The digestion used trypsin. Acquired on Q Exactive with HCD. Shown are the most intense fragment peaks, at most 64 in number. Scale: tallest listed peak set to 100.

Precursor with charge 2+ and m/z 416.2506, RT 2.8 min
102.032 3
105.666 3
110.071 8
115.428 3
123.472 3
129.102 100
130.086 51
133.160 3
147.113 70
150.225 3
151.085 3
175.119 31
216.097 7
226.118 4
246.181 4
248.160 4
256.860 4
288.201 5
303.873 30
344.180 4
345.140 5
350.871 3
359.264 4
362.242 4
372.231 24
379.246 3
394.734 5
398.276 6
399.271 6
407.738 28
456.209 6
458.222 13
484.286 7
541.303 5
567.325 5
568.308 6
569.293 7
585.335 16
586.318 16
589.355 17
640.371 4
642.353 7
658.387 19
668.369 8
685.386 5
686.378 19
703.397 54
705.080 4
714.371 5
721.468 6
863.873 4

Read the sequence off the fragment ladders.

The neutral mass is 830.487 Da for the 2+ precursor at m/z 416.2506.

y ladder as read from the C-terminus, with water plus a proton (19.018) as the base:
y1 147.113: +128.095 = K
y2 246.181: +99.068 = V
y3 359.264: +113.083 = L/I
y5 589.355: +230.091 = perhaps E + T, or M + V (order unknown)
y6 703.397: +114.042 = N
The last y ion falls 128.10 short of MH+, which corresponds to K

The b ions, taken from the N-terminus, build up from a proton (1.007):
b(n) 586.318: +585.311 = residues left unassigned
b(n) 685.386: +99.068 = V
MH+ - H2O - last b ion: 128.10 = K

That gives KN[230.091]LVK; these steps do not settle the rest. Mass does not tell L from I, so L stands for either.

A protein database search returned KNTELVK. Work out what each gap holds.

230.091 Da is TE, whose residues add up to 230.090.
Peptide mass: 830.486 Da (calculated).

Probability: 99%
Matched peaks:
  129.102 y(1)-H2O
  130.086 y(1)-NH3
  147.113 y(1)
  216.097 int. NT
  226.118 b(2)-NH3
  246.181 y(2)
  344.180 int. TEL
  345.140 int. NTE
  359.264 y(3)
  407.738 p-NH3++
  456.209 b(4)-NH3
  458.222 int. NTEL
  568.308 b(5)-H2O
  569.293 b(5)-NH3
  586.318 b(5)
  589.355 y(5)
  685.386 b(6)
  703.397 y(6)